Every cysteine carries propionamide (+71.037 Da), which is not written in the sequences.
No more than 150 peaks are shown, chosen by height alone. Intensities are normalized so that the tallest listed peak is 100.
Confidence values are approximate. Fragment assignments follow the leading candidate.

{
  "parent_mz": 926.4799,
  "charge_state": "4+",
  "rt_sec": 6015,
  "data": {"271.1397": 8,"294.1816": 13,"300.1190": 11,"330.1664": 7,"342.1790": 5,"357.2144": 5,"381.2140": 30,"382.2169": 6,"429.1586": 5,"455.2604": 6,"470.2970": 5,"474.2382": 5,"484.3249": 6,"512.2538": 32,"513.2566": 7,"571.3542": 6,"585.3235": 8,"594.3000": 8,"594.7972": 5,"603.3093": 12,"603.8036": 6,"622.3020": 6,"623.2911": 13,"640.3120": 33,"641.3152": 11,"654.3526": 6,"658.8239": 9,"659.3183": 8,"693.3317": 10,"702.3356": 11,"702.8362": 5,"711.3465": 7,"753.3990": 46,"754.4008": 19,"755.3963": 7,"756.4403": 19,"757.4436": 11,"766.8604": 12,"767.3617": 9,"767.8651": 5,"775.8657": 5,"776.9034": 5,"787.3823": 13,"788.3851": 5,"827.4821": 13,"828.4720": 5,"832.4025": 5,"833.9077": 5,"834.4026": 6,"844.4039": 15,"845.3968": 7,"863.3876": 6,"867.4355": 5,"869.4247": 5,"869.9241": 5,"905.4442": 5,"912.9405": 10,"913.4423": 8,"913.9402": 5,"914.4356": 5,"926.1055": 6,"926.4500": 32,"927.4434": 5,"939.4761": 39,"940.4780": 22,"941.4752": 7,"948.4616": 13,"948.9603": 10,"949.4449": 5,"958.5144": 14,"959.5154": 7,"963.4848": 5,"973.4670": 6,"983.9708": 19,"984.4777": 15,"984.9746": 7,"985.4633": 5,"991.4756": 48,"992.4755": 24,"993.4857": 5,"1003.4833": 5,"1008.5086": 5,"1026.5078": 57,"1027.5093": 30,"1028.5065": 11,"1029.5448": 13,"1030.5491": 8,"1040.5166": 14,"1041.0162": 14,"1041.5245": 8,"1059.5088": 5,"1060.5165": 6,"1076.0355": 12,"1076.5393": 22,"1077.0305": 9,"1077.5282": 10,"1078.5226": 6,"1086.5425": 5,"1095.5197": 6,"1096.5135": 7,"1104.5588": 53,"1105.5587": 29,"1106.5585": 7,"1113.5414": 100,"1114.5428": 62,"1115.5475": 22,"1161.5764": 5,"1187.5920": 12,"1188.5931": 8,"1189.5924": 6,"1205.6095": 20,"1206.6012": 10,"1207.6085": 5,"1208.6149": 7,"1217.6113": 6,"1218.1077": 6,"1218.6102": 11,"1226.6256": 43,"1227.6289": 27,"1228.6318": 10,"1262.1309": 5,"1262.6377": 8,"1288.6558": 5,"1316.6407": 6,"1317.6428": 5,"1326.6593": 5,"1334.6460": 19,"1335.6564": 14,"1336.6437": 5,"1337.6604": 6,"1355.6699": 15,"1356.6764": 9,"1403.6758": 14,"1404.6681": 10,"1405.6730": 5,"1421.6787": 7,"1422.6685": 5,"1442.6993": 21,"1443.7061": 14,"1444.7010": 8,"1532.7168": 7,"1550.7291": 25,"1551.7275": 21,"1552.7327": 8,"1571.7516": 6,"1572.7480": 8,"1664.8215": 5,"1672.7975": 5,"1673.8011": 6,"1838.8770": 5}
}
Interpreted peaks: -
ID: none found
Precursor neutral mass: 3701.890 Da

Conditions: The sample comes from Homo sapiens. Recorded for this sample: material: anti-Flag immunoprecipitate from whole-cell lysate; extract: Flag affinity pull-down, SDS-PAGE gel bands. Protease used: trypsin. Instrument: Q Exactive HF (fragmentation by HCD).